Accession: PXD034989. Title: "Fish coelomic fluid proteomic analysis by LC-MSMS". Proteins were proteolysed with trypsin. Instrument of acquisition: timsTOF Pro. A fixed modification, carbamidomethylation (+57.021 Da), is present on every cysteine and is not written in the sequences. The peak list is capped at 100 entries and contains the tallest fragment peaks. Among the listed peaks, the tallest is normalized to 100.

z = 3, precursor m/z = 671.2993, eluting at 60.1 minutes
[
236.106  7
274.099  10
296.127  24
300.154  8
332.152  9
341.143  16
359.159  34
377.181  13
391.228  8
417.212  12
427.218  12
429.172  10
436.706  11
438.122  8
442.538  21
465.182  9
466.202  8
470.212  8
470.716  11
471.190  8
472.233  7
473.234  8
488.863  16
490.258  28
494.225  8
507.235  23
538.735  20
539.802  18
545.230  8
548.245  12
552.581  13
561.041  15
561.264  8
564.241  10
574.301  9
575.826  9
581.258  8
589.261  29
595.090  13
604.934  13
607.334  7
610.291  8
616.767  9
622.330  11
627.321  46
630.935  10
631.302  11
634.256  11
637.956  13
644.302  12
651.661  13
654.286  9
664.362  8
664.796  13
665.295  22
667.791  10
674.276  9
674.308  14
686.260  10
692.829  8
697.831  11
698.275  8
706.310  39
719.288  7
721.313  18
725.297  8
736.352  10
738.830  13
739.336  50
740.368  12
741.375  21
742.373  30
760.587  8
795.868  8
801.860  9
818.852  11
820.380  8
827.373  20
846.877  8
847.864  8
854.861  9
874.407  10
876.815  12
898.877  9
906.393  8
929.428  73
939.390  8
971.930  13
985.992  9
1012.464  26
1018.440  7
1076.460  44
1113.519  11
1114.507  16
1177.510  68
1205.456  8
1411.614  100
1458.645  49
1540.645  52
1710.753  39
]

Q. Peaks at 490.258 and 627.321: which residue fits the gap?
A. Between the peaks lies a gap of 137.063, matching histidine (H), for which the residue mass is 137.059.

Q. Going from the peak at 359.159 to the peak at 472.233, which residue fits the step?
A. The match is leucine or isoleucine (L/I): gap 113.074, residue mass 113.084.

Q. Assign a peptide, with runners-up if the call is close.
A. AETGLESFTM(+15.99)GMNHLSDR (confidence 0.99)

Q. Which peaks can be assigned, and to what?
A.
m/z 1411.614: y12
m/z 929.428: y8
m/z 1177.510: y10
m/z 1540.645: y13
m/z 627.321: y5
m/z 1076.460: y9
m/z 706.310: y12(2+)
m/z 1710.753: y15
m/z 359.159: b4
m/z 589.261: y10(2+)
m/z 490.258: y4
m/z 1012.464: y9-CH4SO
m/z 665.295: p-H2O(3+)
m/z 741.375: y6
m/z 538.735: y9(2+)
m/z 827.373: y14(2+)
m/z 341.143: b4-H2O
m/z 674.308: y12-CH4SO(2+)
m/z 377.181: y3
m/z 818.852: y14-NH3(2+)
m/z 1113.519: y10-CH4SO
m/z 436.706: y7(2+)
m/z 874.407: y16-CH4SO(2+)
m/z 654.286: y11-NH3(2+)
m/z 610.291: y5-NH3
m/z 846.877: y15-H2O(2+)
m/z 906.393: y16(2+)
m/z 473.234: y4-NH3
m/z 300.154: internal-GLE
m/z 472.233: b5

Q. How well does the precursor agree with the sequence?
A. The m/z should be 671.2998 in theory, so the error is -0.7 ppm.

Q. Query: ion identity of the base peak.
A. The ion observed at m/z 1411.614 is y12. It represents the last 12 residues (SFTMGMNHLSDR), charge 1+.

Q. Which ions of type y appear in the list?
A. y3, y4, y5, y6, y7, y8, y9, y10, y12, y13, y14, y15 and y16.

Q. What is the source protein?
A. Cathepsin propeptide inhibitor domain-containing protein (A0A674F6Q9, Salmo trutta), residues 50 to 67.